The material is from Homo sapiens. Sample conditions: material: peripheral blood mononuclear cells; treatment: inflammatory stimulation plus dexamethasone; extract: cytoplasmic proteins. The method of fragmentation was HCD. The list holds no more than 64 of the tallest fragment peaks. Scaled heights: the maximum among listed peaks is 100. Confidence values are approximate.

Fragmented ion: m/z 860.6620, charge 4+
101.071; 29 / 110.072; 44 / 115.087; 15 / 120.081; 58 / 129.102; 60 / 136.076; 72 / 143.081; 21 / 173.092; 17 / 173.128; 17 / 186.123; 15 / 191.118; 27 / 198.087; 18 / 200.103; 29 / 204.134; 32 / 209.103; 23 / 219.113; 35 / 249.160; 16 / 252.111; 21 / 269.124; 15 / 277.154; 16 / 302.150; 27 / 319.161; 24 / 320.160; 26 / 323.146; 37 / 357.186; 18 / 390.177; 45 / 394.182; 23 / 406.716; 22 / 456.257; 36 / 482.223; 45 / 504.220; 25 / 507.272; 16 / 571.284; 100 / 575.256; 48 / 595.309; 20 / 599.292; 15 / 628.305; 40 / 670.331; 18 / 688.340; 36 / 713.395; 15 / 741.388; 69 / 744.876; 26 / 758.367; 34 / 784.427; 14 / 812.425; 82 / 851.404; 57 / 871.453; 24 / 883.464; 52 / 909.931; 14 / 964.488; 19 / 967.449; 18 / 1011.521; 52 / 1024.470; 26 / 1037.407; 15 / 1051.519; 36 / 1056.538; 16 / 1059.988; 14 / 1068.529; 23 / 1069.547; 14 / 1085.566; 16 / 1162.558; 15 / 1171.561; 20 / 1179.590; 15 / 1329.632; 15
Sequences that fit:
#1 RAEVN[+0.9840]GLAAQGKYEGSGEDGGAAAQSLYIANHAY, 0.99
Mods: deamidation on N5
Precursor mass error: +3.3 ppm
Share of listed intensity explained: 65%
Organism: Homo sapiens
Neutral mass: 3438.619 Da
Order not fixed by the main ion series: R1-E3, G11-E14, G15-E18, A23-Q25, H32-Y34
Peak assignments: y3 at 390.18, y4 at 504.22, y5 at 575.26, y6 at 688.34, y7 at 851.40, y8 at 964.49, y9 at 1051.52, b3 at 357.19, b4 at 456.26, b5 at 571.28, b6 at 628.31, b7 at 741.39, b8 at 812.43, b8^2 at 406.72, b9 at 883.46, b10 at 1011.52, b14^2 at 744.88, b18^2 at 909.93, b19^2 at 967.45, b21^2 at 1024.47, b22^2 at 1059.99, y10-NH3 at 1162.56, a7 at 713.40, a8 at 784.43, int AA-CO at 115.09, int AA at 143.08, int GK at 186.12, int AQ at 200.10, int HA at 209.10, int LY-CO at 249.16, int NH at 252.11, int LY at 277.15, int ANH at 323.15, int ANHA at 394.18, Q immonium at 101.07, H immonium at 110.07, Y immonium at 136.08